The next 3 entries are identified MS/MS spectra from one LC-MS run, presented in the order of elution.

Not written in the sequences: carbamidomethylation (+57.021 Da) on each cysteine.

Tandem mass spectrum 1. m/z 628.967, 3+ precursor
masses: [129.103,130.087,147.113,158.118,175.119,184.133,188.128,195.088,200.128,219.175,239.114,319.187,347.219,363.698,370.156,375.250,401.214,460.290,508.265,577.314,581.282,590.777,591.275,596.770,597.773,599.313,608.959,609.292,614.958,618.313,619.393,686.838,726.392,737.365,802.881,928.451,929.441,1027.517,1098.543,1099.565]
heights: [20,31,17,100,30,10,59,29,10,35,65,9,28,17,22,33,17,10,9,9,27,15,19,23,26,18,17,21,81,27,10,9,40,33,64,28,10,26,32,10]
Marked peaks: 175.119 -> y_1, 363.698 -> y_6 2+, 370.156 -> internal-HMT, 460.290 -> y_4, 581.282 -> y_15 3+, 618.313 -> y_11 2+, 686.838 -> y_12 2+, 726.392 -> y_6, 737.365 -> y_13 2+, 802.881 -> y_14 2+, 928.451 -> y_8, 1027.517 -> y_9, 1098.543 -> y_10
First choice: [Acetyl]-THMTHHAVSDHEATLR
Certainty: 0.90
Mods: acetylation on the N-terminus
Formula: C78H121N27O26S
Precursor neutral mass: 1883.879 Da
Order not shown by the fragments: S9-D10, H11-E12, A13-L15

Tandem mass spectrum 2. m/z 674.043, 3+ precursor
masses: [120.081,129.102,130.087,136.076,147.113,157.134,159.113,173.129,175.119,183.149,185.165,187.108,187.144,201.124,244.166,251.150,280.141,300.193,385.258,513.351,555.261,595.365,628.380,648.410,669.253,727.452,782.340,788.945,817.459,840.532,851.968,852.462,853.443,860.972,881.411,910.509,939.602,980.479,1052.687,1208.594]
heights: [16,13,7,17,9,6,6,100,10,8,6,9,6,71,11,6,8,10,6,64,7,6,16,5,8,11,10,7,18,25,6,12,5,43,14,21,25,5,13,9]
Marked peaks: 129.102 -> y_1-H2O, 130.087 -> y_1-NH3, 147.113 -> y_1, 159.113 -> internal-VS-CO, 173.129 -> a_2, 187.108 -> internal-VS, 201.124 -> b_2, 244.166 -> y_2, 251.150 -> internal-HL, 300.193 -> b_3, 513.351 -> y_4, 628.380 -> y_5, 727.452 -> y_6, 788.945 -> y_14 2+, 817.459 -> y_15 2+, 840.532 -> y_7, 851.968 -> y_16-H2O 2+, 852.462 -> y_16-NH3 2+, 860.972 -> y_16 2+, 910.509 -> y_17 2+, 939.602 -> y_8, 1052.687 -> y_9
First choice: SLVSGGTDNHLVLVDLRPK
Certainty: 0.99
Mods: none
Formula: C88H150N26O28
Precursor neutral mass: 2019.107 Da
Order not shown by the fragments: S1-L2, G6-H10, L16-R17

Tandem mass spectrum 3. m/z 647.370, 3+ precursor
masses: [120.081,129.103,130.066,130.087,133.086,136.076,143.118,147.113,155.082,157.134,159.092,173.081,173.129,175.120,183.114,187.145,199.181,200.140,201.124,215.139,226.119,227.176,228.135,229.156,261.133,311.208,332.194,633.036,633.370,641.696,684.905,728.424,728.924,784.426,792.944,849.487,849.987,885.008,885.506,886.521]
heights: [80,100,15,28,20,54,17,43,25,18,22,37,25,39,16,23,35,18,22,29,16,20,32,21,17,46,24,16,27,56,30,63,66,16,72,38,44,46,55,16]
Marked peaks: 120.081 -> imm F, 129.103 -> y_1-H2O, 130.087 -> y_1-NH3, 147.113 -> y_1, 200.140 -> y_2-H2O, 201.124 -> y_2-NH3, 226.119 -> b_2-NH3, 228.135 -> internal-LGG, 332.194 -> y_4, 641.696 -> precursor-NH3 3+, 684.905 -> y_13 2+, 728.424 -> y_14 2+, 728.924 -> y_14 2+ isotope, 784.426 -> y_15-NH3 2+, 792.944 -> y_15 2+, 849.487 -> y_16 2+, 849.987 -> y_16 2+ isotope, 885.008 -> y_17 2+, 885.506 -> y_17 2+ isotope
First choice: [Carbamyl]-KALESPERPFLAILGGAK
Certainty: 0.90
Mods: carbamylation on the N-terminus
Formula: C88H146N24O25
Precursor neutral mass: 1939.088 Da
Order not shown by the fragments: P6-L14, G15-A17

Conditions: The sample originates from Homo sapiens. Method-development study that tests isoelectric focusing of peptides on immobilized pH gradient (IPG) strips as a first fractionation dimension for deep shotgun proteomics of HEK293 cells. Different strip types, strip cutting schemes (e.g. 6 versus 24 pieces), peptide loads (25 µg, 250 µg, 1 mg) and elution steps were compared, with unfractionated digests as reference. The sample: run type: fraction series; strain: HEK293; material: cells; dose: 250 µg peptide; fraction: 06. The technique used to fragment the peptides was HCD.